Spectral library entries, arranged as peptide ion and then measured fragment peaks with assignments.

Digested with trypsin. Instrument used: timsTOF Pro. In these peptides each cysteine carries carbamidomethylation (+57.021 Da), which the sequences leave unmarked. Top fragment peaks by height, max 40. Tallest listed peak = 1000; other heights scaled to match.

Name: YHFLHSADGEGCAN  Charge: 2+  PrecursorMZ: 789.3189
286.146 [175]
301.126 [810] <b(2)>
329.087 [175]
421.143 [449] <y(4)>
448.197 [323] <b(3)>
561.276 [227] <b(4)>
579.255 [280] <b(10)++>
585.266 [195]
596.253 [168]
607.205 [436] <y(6)>
607.768 [209] <b(11)++>
608.257 [309]
612.176 [190]
616.696 [212]
618.785 [171]
669.276 [206]
673.774 [851]
677.791 [850]
687.776 [626] <b(12)++>
688.771 [866]
698.332 [388] <b(5)>
700.281 [182]
714.297 [173] <b(13)-H2O++>
720.976 [197]
723.288 [484] <b(13)++>
724.799 [218]
735.307 [262]
744.813 [187]
750.693 [225]
759.221 [191]
780.315 [268] <p-H2O++>
780.806 [1000] <p-NH3++>
785.370 [188] <b(6)>
791.387 [191]
855.323 [186]
971.424 [187] <b(8)>
1157.510 [201] <b(10)>
1214.517 [434] <b(11)>
1277.505 [178] <y(12)>
1278.510 [192] <y(12) 13C>
Match probability: 0.99